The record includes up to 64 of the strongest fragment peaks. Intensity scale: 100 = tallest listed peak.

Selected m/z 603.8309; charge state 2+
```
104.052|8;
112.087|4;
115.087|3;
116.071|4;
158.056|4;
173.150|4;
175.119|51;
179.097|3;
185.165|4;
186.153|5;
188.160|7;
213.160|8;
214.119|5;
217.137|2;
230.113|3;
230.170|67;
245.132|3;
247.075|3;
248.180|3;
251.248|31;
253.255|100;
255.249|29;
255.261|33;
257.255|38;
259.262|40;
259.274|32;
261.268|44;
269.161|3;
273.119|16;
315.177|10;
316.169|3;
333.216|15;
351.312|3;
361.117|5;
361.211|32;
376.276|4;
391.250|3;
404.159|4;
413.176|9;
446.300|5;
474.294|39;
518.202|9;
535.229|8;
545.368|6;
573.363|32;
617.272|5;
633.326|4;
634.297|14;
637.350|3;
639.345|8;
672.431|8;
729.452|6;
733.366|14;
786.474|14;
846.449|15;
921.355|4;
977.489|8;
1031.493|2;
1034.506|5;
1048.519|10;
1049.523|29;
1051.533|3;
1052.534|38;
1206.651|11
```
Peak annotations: 175.12 y1 +R, 535.23 y5, 634.30 y6 +V, 733.37 y7 +V, 846.45 y8 +L, 361.21 b1 +(tmt)-M, 474.29 b2 +L, 573.36 b3 +V, 672.43 b4 +V, 729.45 b5 +G, 786.47 b6 +G, 273.12 y2-NH3, 404.16 y3-NH3, 518.20 y5-NH3, 617.27 y6-NH3, 333.22 a1, 446.30 a2, 545.37 a3, 1206.65 parent, 214.12 internal-VGG, 361.12 internal-GGMD, 104.05 Imm-M, 112.09 Imm-R-NH3, 230.17 tag ion
Assignment: (tmt)-MLVVGGMDR [almost certain, 99%]
Mods: a TMT 6/10/11-plex tag on the N-terminus | Elemental formula: C48[13C]4H92N13[15N]O14S2 | Error: +0.8 ppm | Share of listed intensity explained: 42% | From protein: Lysyl-tRNA synthetase, class II (MGAL_10B014535, A0A8B6DHK3) | Position in protein: 34-42 | Taxon: Mytilus galloprovincialis | Neutral mass: 1205.647 Da | Order not fixed by the main ion series: M7-D8

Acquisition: Origin (species): Mytilus galloprovincialis. Recorded for this sample: material: oocytes; multiplexed conditions: seawater control, DMSO 1.5 M, ethylene glycol 1.5 M, each cryoprotectant with flash freezing or monitored slow freezing; fraction: 6. Enzyme used for proteolysis: trypsin. Spectra were acquired on LTQ Orbitrap Elite.